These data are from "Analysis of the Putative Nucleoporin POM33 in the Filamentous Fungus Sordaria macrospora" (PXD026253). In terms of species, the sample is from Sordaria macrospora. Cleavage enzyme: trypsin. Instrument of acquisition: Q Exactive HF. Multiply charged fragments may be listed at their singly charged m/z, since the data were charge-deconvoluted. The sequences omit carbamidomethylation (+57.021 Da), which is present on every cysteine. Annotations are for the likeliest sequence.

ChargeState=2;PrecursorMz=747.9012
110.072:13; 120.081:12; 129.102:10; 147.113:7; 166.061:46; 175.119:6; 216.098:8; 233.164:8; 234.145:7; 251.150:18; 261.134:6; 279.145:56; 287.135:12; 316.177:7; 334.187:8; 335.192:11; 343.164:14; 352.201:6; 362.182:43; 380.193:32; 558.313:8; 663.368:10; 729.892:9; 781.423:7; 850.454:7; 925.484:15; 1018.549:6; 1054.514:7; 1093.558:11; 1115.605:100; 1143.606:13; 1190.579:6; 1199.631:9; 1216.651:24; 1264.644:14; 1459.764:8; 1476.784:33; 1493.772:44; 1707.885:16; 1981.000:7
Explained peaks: {"y11": 1115.605, "b2": 279.145, "b1": 166.061, "b3-H2O": 362.182, "b3": 380.193, "y12": 1216.651, "a2": 251.150, "imm. H": 110.072, "y3": 335.192, "y1-H2O": 129.102, "y6": 663.368, "y12-NH3": 1199.631, "SQ internal": 216.098, "y2": 234.145, "y1": 147.113, "b2-H2O": 261.134, "a3": 352.201, "y10": 1018.549}
Sequences that fit:
* [Formyl]-HLTPGNALSQITSK (prob. 90%)
Modified residues: formylation on the N-terminus
Precursor error: +2.7 ppm
Neutral mass: 1493.788 Da
Order not shown by the fragments: G5-L8, S9-I11